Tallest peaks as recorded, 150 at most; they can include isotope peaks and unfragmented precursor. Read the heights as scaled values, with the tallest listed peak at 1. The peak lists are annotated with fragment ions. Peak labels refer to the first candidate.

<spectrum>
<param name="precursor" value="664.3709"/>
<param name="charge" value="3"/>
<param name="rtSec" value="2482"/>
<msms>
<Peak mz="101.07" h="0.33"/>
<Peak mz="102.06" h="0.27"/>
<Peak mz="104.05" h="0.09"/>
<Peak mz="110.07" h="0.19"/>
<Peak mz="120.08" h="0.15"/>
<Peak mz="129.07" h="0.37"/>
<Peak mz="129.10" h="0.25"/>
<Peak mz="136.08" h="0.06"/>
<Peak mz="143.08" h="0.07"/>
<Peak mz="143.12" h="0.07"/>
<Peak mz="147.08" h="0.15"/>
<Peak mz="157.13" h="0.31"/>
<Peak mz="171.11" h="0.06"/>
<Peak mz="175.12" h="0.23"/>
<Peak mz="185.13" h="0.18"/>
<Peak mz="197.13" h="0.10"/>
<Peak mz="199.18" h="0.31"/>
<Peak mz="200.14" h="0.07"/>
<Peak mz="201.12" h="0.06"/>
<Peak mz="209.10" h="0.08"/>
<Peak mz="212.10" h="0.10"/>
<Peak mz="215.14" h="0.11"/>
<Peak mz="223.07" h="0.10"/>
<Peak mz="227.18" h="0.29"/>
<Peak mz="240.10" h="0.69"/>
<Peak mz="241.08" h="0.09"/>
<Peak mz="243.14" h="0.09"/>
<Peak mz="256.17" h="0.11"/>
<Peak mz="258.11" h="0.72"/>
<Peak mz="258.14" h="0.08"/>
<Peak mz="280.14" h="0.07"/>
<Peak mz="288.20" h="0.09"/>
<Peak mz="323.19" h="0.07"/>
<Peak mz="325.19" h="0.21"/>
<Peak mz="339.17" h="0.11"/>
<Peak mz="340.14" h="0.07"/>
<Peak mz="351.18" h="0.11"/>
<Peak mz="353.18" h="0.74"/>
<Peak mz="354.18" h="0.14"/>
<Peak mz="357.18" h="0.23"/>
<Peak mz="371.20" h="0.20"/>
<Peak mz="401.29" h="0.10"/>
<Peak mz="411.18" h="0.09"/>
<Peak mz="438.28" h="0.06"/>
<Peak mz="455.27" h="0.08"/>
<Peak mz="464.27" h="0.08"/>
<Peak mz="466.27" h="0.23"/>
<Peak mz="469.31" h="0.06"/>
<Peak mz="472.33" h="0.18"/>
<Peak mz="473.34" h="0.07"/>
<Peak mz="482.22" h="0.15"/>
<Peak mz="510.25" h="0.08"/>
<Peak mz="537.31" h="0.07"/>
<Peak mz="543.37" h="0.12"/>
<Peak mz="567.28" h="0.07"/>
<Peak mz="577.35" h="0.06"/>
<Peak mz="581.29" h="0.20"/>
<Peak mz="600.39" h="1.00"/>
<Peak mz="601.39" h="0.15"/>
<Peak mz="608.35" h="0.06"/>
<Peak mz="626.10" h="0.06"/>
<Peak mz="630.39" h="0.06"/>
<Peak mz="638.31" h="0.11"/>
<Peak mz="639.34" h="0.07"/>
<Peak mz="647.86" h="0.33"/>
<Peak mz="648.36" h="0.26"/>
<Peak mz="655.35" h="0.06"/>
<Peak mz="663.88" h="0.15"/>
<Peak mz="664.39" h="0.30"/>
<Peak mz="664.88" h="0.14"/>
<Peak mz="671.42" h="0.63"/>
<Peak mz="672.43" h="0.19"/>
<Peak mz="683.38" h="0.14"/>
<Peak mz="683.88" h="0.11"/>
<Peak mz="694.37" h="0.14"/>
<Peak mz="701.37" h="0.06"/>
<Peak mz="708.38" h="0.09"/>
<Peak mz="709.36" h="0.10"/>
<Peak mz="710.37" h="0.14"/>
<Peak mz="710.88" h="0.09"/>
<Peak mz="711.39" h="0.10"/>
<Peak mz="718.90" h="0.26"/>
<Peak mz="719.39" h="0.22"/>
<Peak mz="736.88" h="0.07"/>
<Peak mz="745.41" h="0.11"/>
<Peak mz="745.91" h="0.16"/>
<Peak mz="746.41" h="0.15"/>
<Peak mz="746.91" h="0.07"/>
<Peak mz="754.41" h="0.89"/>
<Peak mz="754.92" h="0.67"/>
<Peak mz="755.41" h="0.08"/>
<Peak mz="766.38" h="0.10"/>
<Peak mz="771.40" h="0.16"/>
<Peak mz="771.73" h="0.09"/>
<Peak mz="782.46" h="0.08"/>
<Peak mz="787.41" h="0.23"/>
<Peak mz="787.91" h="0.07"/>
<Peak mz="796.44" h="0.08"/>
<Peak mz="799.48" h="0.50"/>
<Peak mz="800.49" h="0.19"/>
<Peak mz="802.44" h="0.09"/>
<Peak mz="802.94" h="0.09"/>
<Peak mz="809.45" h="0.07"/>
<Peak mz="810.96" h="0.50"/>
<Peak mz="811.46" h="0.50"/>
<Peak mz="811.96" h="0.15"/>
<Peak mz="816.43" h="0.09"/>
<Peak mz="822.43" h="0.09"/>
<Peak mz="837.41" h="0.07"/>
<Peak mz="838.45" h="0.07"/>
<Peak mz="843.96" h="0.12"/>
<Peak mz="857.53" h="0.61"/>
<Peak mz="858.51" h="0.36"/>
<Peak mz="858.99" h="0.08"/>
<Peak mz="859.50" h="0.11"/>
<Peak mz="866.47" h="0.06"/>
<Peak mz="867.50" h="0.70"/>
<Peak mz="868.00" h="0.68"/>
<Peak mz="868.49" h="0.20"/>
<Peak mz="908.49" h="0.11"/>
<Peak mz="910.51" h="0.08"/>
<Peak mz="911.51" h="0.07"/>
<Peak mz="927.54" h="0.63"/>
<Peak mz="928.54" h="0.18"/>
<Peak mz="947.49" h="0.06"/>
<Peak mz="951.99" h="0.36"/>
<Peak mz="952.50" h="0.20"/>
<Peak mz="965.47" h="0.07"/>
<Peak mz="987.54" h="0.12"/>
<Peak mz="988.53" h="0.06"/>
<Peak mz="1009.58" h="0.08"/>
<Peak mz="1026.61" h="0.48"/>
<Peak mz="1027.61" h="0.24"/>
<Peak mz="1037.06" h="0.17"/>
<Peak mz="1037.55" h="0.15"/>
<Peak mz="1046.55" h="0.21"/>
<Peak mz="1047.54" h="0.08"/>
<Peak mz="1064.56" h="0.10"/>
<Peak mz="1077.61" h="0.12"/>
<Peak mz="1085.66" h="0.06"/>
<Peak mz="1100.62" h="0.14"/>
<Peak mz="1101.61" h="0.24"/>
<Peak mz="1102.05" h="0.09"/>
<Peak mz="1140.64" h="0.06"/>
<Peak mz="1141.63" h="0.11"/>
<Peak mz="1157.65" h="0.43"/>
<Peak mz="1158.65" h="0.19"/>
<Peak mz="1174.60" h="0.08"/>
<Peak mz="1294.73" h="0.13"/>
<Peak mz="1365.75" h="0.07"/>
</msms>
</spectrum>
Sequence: unknown

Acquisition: Sample organism: Desulfofundulus sp. TPOSR. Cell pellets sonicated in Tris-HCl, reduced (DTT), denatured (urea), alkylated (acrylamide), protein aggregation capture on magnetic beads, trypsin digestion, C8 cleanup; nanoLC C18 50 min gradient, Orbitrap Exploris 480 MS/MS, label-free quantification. Experimental condition: strain: TPOSR (DSM 110707); genome: GCF_011393055.1; material: cells; treatment: lactate (20 mM) as electron donor; time: mid-exponential phase. Enzymatic digestion was performed using trypsin. Mass spectrometer Orbitrap Exploris 480, fragmentation HCD.